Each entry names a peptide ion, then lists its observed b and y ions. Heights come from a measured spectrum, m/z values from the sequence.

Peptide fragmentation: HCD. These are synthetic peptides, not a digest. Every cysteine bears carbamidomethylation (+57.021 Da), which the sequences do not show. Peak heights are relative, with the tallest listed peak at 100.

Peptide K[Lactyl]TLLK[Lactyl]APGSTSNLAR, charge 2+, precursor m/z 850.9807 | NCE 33
175.119	14	y1
302.171	18	b2
415.255	37	b3
528.339	12	b4
728.455	6	b5
805.416	6	y8
902.469	100	y9
973.506	72	y10
1173.622	41	y11
1286.706	20	y12
1399.790	14	y13
1500.838	5	y14

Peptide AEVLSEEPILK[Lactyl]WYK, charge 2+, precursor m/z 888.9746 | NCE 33
147.113	8	y1
201.087	100	b2
300.155	67	b3
310.176	13	y2
413.239	5	b4
496.255	26	y3
500.271	5	b5
510.300	5	y7 2+
629.314	3	b6
641.350	1	b11 2+
696.372	31	y4
758.357	2	b7
809.456	21	y5
922.540	4	y6
968.494	2	b9
1019.592	73	y7
1148.635	20	y8
1277.678	14	y9
1364.710	51	y10
1477.794	15	y11
1576.862	2	y12

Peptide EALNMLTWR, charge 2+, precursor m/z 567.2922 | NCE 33
175.119	65	y1
201.087	43	b2
314.171	7	b3
361.198	24	y2
428.214	2	b4
462.246	77	y3
559.254	2	b5
575.330	74	y4
706.370	64	y5
820.413	100	y6
933.497	37	y7
1004.535	4	y8

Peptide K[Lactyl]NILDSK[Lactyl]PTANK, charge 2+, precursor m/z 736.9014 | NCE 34
147.113	33	y1
261.156	16	y2
315.166	100	b2
332.193	15	y3
428.250	55	b3
530.293	94	y5
541.334	7	b4
730.409	75	y6
817.441	24	y7
932.468	44	y8
1045.552	55	y9
1158.636	28	y10
1272.679	14	y11

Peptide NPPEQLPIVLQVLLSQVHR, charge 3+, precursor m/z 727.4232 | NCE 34
175.119	50	y1
212.103	23	b2
411.246	16	y3
476.290	18	y8 2+
539.305	19	y4
626.337	79	y5
679.341	34	b6
739.421	96	y6
852.505	100	y7
889.478	19	b8
951.573	64	y8
988.546	40	b9
1079.632	61	y9
1192.716	32	y10
1501.921	49	y13

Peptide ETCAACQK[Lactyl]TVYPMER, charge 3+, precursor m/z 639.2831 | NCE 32
175.119	54	y1
231.098	7	b2
266.631	20	y4 2+
304.162	9	y2
348.163	7	y5 2+
435.202	7	y3
532.255	100	y4
533.202	1	b5
611.266	13	b10 2+
612.308	8	y9 2+
695.318	90	y5
794.387	54	y6
895.434	50	y7
1095.550	9	y8

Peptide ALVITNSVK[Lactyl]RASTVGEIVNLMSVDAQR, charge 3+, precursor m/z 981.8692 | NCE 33
175.119	100	y1
185.128	24	b2
284.197	14	b3
374.215	5	y3
397.281	8	b4
498.329	6	b5
612.372	49	b6
613.367	15	b11 2+
699.404	9	b7
798.472	32	b8

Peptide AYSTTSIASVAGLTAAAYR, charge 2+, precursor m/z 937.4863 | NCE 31
175.119	69	y1
235.108	12	b2
322.140	6	b3
338.182	5	y2
496.780	12	y10 2+
551.294	5	y5
652.341	9	y6
724.351	2	b7
726.396	1	y15 2+
765.425	25	y7
795.388	1	b8
822.447	16	y8
893.484	44	y9
901.968	1	y18 2+
981.489	2	b10
992.552	16	y10
1079.584	100	y11
1150.621	44	y12
1263.706	7	y13
1350.738	6	y14
1451.785	6	y15

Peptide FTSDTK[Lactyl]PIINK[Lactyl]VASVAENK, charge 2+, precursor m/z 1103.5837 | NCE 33
147.113	9	y1
249.123	14	b2
261.156	17	y2
390.198	5	y3
451.182	13	b4
461.235	31	y4
552.230	8	b5
560.304	7	y5
647.336	21	y6
718.373	35	y7
727.914	6	y13 2+
752.346	9	b6
817.441	18	y8
878.496	3	y15 2+
1017.557	11	y9
1131.600	26	y10
1244.684	19	y11
1357.769	4	y12
1454.821	100	y13
1654.937	6	y14

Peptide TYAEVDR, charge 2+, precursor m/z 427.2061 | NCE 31
175.119	46	y1
265.118	16	b2
290.146	4	y2
336.155	2	b3
376.682	1	y6 2+
389.214	10	y3
465.198	1	b4
518.257	23	y4
589.294	100	y5
752.357	6	y6

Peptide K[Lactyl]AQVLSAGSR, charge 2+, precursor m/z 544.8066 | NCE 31
175.119	50	y1
272.160	76	b2
295.666	5	y6 2+
319.172	20	y3
350.205	1	b6 2+
390.210	14	y4
400.219	88	b3
409.230	2	y8 2+
414.235	1	b8 2+
444.749	3	y9 2+
477.242	51	y5
499.287	17	b4
590.326	100	y6
612.372	5	b5
689.394	72	y7
699.404	3	b6
817.453	79	y8
888.490	52	y9

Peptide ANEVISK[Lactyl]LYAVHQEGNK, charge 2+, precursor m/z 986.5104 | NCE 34
147.113	25	y1
186.087	73	b2
261.156	30	y2
315.130	100	b3
414.198	55	b4
447.220	14	y4
712.337	57	y6
811.406	20	y7
882.443	30	y8
1045.506	48	y9
1158.590	39	y10
1358.706	17	y11
1445.738	44	y12

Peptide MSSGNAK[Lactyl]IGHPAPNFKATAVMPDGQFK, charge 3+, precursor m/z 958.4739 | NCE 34
147.113	30	y1
294.181	22	y2
479.261	28	y4
691.341	100	y6
822.381	36	y7
921.450	35	y8
992.487	21	y9
1093.535	22	y10
1164.572	25	y11
1223.584	14	b12